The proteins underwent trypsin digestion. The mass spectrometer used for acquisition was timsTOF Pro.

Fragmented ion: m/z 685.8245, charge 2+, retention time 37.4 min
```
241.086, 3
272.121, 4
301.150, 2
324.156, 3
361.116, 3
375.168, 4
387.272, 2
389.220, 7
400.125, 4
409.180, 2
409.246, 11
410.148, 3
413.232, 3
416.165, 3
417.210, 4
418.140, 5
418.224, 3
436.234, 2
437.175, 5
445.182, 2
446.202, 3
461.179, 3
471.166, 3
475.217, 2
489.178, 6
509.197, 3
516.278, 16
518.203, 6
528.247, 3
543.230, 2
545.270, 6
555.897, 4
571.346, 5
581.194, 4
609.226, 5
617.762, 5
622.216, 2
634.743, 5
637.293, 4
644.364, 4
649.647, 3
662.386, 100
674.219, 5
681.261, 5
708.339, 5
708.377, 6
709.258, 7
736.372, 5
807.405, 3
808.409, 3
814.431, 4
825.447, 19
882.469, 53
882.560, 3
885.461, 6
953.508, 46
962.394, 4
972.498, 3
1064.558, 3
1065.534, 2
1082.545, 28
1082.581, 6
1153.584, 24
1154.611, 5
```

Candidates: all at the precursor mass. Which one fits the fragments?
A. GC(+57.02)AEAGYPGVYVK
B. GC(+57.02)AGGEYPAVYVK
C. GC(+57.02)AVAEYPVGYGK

GC(+57.02)AEAGYPGVYVK (A).

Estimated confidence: 0.99
Fragment annotation: 409.246 [y3 +YVK] | 662.386 [y6 +PGV] | 825.447 [y7 +Y] | 413.232 [y7^2] | 882.469 [y8 +G] | 953.508 [y9 +A] | 1082.545 [y10 +E] | 1153.584 [y11 +A] | 418.140 [b4] | 489.178 [b5 +A] | 709.258 [b7 +GY] | 962.394 [b10 +PGV] | 808.409 [y7-NH3] | 1064.558 [y10-H2O] | 1065.534 [y10-NH3] | 400.125 [b4-H2O] | 471.166 [b5-H2O] | 461.179 [a5] | 681.261 [a7] | 272.121 [int AEA] | 361.116 [int C(+57.02)AE] | 375.168 [int GYPG] | 417.210 [int YPGV] | 516.278 [int PGVYV]